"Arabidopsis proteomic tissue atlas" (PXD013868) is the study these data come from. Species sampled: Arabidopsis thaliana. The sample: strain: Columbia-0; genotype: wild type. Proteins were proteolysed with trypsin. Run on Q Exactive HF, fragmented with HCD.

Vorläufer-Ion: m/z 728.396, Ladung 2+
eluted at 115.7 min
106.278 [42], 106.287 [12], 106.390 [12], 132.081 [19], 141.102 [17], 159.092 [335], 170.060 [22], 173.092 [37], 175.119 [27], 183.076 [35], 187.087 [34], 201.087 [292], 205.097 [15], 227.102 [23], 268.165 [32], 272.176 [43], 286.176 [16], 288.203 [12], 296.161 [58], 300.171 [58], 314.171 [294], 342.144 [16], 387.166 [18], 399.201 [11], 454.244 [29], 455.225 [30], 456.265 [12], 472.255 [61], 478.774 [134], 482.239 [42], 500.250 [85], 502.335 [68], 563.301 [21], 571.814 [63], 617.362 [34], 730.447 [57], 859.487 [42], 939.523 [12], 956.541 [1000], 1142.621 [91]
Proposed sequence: EALWPELDTILR (firm, 99%)
Calculated mass: 1454.7769 Da | Intensity explained: 90% | Bonds covered: 9 of 11 | Observed mass: 1454.777 Da | Order not fixed by the main ion series: E1-A2, T9-I10
Annotated peaks:
106.278 [42] unknown, 106.287 [12] unknown, 106.390 [12] unknown, 132.081 [19] unknown, 141.102 [17] unknown, 159.092 [335] immonium W, 170.060 [22] unknown, 173.092 [37] a2+, 175.119 [27] y1+, 183.076 [35] b2-H2O+, 187.087 [34] unknown, 201.087 [292] b2+, 205.097 [15] unknown, 227.102 [23] PE internal, 268.165 [32] unknown, 272.176 [43] LW-CO internal, 286.176 [16] a3+, 288.203 [12] y2+, 296.161 [58] b3-H2O+, 300.171 [58] LW internal, 314.171 [294] b3+, 342.144 [16] unknown, 387.166 [18] unknown, 399.201 [11] unknown, 454.244 [29] unknown, 455.225 [30] unknown, 456.265 [12] unknown, 472.255 [61] a4+, 478.774 [134] y8++, 482.239 [42] b4-H2O+, 500.250 [85] b4+, 502.335 [68] y4+, 563.301 [21] y9-NH3++, 571.814 [63] y9++, 617.362 [34] y5+, 730.447 [57] y6+, 859.487 [42] y7+, 939.523 [12] y8-NH3+, 956.541 [1000] y8+, 1142.621 [91] y9+